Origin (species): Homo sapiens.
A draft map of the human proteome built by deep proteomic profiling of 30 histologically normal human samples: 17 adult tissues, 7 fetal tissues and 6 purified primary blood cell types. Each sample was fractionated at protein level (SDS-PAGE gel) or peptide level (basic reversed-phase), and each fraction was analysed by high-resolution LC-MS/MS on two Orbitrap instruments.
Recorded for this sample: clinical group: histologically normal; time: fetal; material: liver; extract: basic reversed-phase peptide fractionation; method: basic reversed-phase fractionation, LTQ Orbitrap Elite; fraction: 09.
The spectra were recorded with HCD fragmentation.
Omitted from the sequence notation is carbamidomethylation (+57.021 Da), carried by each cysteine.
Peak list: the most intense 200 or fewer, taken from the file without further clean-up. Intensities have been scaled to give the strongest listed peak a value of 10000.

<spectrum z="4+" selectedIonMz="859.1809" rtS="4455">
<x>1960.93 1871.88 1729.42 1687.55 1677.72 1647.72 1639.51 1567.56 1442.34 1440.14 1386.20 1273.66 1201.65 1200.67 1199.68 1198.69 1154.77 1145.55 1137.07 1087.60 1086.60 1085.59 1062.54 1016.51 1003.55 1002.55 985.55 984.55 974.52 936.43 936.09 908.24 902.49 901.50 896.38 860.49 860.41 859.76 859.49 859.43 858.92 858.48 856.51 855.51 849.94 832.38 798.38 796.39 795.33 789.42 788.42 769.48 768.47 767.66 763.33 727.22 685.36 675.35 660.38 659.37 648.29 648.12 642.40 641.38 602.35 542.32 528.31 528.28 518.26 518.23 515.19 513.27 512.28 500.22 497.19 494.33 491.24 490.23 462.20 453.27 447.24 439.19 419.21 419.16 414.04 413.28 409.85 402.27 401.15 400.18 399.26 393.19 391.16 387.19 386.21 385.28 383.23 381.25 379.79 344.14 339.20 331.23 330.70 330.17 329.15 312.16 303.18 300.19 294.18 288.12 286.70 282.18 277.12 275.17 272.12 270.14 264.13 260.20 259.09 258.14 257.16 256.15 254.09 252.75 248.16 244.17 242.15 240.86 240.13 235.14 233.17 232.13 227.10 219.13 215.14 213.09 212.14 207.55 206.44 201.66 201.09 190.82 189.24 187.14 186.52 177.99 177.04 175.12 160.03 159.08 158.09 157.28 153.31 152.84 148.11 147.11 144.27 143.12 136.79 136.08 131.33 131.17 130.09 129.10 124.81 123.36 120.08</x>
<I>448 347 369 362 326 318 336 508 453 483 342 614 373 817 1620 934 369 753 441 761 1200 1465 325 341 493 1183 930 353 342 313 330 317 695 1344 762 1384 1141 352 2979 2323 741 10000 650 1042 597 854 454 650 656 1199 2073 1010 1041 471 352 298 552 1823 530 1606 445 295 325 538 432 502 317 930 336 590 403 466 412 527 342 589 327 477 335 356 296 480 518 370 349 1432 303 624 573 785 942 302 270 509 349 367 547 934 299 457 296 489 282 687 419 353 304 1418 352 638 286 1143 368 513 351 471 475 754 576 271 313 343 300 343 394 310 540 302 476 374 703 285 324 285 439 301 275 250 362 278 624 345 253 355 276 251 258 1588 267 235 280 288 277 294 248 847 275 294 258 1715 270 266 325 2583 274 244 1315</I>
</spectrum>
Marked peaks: 120.08 b2-H2O(2+), 129.10 y1-H2O, 130.09 y1-NH3, 136.08 imm. Y, 147.11 y1, 240.13 b2-NH3, 257.16 b2, 260.20 y2, 272.12 internal AEA, 329.15 internal QAE, 331.23 y3, 386.21 b7-NH3(2+), 400.18 internal QAEA, 402.27 y4, 439.19 internal AHTE, 515.19 internal HTEM[Oxidation], 528.28 b5, 602.35 y6, 659.37 y7, 660.38 y7+i, 675.35 b6, 788.42 b7, 789.42 b7+i, 901.50 y9, 902.49 b8, 984.55 y10-H2O, 1002.55 y10, 1003.55 y10+i, 1016.51 b9, 1085.59 y11-H2O, 1086.60 y11-H2O+i, 1087.60 y11-H2O+2i, 1137.07 y21-NH3(2+), 1145.55 y21(2+)
Call: KQAEAFLNNQEYVLAHTEM[Oxidation]PTTLEGAEAAIK (probable)
Modified residues: oxidation on M19
Formula: C150H237N39O51S
Precursor error: +2.1 ppm
Intensity explained: 28%
Cleavages seen: 15 of 30
Organism: Homo sapiens